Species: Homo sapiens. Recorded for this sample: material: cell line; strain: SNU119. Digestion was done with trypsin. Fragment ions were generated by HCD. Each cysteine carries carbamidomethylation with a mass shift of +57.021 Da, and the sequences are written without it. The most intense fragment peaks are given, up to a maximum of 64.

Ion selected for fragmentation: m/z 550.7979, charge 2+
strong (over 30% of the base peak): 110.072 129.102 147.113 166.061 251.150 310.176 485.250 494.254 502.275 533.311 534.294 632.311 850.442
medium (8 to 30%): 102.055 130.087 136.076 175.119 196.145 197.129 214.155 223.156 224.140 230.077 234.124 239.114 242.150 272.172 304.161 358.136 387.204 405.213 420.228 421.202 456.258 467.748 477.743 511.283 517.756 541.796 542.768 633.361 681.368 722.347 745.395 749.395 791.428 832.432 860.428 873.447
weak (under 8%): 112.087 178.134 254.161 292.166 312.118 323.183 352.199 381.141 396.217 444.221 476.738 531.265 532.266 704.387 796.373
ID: IHTGERPYK (confidence 95%)
Modified residues: none
Calculated monoisotopic mass: 1099.5774 Da
Mass error: +3.5 ppm
Order taken from the database: G4-P7
Explained peaks:
m/z 147.113: y1
m/z 310.176: y2
m/z 749.395: y6
m/z 850.442: y7
m/z 494.254: y8(2+)
m/z 251.150: b2
m/z 352.199: b3
m/z 477.743: b8(2+)
m/z 129.102: y1-H2O
m/z 130.087: y1-NH3
m/z 292.166: y2-H2O
m/z 832.432: y7-H2O
m/z 485.250: y8-H2O(2+)
m/z 387.204: b7-H2O(2+)
m/z 223.156: a2
m/z 541.796: precursor-H2O(2+)
m/z 239.114: internal HT
m/z 254.161: internal RP
m/z 444.221: internal TGER
m/z 102.055: immonium E
m/z 110.072: immonium H
m/z 112.087: immonium R-NH3
m/z 136.076: immonium Y